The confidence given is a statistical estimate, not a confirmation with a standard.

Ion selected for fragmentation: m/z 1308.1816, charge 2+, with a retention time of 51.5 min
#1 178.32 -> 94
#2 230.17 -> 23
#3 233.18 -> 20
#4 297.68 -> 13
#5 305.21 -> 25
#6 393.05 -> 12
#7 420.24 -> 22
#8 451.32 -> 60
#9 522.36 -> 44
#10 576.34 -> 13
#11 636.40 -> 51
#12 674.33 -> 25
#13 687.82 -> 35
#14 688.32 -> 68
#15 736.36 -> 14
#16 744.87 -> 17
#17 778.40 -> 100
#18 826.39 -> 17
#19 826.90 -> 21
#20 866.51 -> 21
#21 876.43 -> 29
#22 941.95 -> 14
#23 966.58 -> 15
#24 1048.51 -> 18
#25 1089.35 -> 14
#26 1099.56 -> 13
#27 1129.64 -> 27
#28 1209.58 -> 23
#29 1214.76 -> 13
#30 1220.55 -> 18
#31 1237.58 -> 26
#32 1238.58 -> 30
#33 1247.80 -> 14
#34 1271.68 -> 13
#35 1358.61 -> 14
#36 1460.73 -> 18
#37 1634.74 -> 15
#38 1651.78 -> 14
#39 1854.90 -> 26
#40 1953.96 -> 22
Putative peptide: [+304.2071]-DRSDC[+57.0215]LGEHLYVMVNAK[+304.2071] - 0.99
Mods: a TMTpro tag on the N-terminus, carbamidomethylation on C5 and a TMTpro tag on K17
Molecular formula: C100[13C]14H185N27[15N]4O34S2
Theoretical neutral mass: 2614.3493 Da
Error: -0.2 ppm
Share of listed intensity explained: 44%
Bond coverage: 9 of 16
Measured neutral mass: 2614.349 Da
Order not fixed by the main ion series: S3-D4, C5-E8, L10-V12, M13-V14
Labelled peaks: tag ion at 305.21; b1 at 420.24; y1 at 451.32; y2 at 522.36; b2 at 576.34; y3 at 636.40; b9++ at 687.82; b4 at 778.40; y5 at 866.51; a8 at 1209.58; b8-NH3 at 1220.55; b8 at 1237.58; b8 iso1 at 1238.58

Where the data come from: Sample: Homo sapiens. Cells lysed in SDC/SLS phase-transfer buffer, reduced, alkylated, Lys-C/trypsin digested, TMTpro 18-plex labelled, pooled, high-pH reversed-phase fractionated into 8 fractions; nano-LC C18 50 min gradient, Orbitrap Fusion Lumos DDA HCD MS2. Conditions of this sample: strain: SK-N-BE(2)C; material: cells; medium: DMEM with 10% fetal bovine serum; mixed conditions: Regorafenib vs DMSO vehicle, DHODH shRNA knockdown vs LacZ control; fraction: fraction 7. Digestion: trypsin. Acquisition details: instrument Orbitrap Fusion Lumos, fragmentation HCD.